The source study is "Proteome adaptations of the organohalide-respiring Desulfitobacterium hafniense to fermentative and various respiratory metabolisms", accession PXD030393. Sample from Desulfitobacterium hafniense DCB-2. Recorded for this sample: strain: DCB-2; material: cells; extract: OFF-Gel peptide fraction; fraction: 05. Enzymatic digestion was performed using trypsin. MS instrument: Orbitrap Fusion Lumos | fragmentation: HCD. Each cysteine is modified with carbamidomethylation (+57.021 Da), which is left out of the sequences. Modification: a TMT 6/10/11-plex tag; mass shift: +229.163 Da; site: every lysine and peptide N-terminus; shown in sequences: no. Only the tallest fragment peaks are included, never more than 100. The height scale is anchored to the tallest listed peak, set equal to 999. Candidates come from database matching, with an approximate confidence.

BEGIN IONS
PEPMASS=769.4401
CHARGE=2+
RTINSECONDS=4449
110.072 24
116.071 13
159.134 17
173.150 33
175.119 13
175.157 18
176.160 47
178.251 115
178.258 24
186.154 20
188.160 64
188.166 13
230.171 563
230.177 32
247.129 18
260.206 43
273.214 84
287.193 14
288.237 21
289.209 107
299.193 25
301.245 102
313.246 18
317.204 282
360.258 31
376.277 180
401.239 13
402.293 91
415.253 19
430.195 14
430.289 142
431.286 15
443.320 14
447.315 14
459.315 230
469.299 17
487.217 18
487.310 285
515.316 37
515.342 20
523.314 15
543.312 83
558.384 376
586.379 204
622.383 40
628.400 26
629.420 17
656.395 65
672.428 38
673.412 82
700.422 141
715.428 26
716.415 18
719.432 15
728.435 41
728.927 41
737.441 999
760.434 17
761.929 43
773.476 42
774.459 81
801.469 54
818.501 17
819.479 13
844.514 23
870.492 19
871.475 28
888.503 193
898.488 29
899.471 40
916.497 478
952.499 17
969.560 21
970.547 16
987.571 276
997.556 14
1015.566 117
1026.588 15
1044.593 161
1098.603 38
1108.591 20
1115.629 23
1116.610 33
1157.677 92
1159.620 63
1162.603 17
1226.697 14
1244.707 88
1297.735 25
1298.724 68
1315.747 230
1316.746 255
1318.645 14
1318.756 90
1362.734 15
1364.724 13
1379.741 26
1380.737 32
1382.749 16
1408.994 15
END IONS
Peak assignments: 376.277: y_1 +K, 523.314: y_2 +M(+15.99), 622.383: y_3 +V, 952.499: y_6 +NTD, 1108.591: y_8 +GV, 317.204: b_1 +S, 430.289: b_2 +L, 487.310: b_3 +G, 586.379: b_4 +V, 700.422: b_5 +N, 801.469: b_6 +T, 916.497: b_7 +D, 1015.566: b_8 +V, 1162.603: b_9 +M(+15.99), 673.412: y_4-CH4SO, 774.459: y_5-CH4SO, 1044.593: y_8-CH4SO, 1157.677: y_9-CH4SO, 469.299: b_3-H2O, 898.488: b_7-H2O, 899.471: b_7-NH3, 997.556: b_8-H2O, 1098.603: b_9-CH4SO, 289.209: a_1, 402.293: a_2, 459.315: a_3, 558.384: a_4, 672.428: a_5, 773.476: a_6, 888.503: a_7, 987.571: a_8, 737.441: p-CH4SO 2+, 760.434: p-H2O 2+, 430.195: internal VNTD, 230.171: whole tag
Putative peptide: SLGVNTDVM(+15.99)K [99%]
Modified residues: oxidation on M9
Molecular formula: C60[13C]8H118N14[15N]2O21S
Theoretical neutral mass: 1536.8587 Da
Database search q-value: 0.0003
Protein match: Inner-membrane translocator (Dhaf_2829, B8FXD4)
Taxon: Desulfitobacterium hafniense
Precursor neutral mass: 1536.866 Da
Residues whose order the peaks leave open: none